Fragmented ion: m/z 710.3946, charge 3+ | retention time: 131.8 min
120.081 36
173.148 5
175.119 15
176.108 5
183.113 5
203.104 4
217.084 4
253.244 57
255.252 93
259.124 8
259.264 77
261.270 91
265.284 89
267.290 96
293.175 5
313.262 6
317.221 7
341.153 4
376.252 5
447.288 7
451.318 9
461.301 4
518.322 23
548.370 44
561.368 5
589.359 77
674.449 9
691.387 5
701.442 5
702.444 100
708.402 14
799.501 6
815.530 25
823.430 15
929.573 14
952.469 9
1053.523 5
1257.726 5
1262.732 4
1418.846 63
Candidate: (+304.21)-AAAALINFTEDC(+57.02)PK(+304.21)
Match probability: 90%
Calculated mass: 2128.1484 Da | Precursor mass error: +6.4 ppm | Backbone bonds with an ion: 13 of 13 | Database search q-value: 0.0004 | Precursor neutral mass: 2128.162 Da | Order taken from the database: none
Interpreted peaks: 702.444 b5, 589.359 b4, 548.370 y2, 120.081 F immonium, 815.530 b6, 518.322 b3, 823.430 y4, 929.573 b7, 708.402 y3, 952.469 y5, 451.318 y1, 674.449 a5, 447.288 b2, 561.368 a4, 376.252 b1, 1053.523 y6

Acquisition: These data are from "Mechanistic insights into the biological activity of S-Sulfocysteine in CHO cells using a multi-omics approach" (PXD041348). Source species: Cricetulus griseus. Protease used: trypsin. Spectrometer: timsTOF Pro.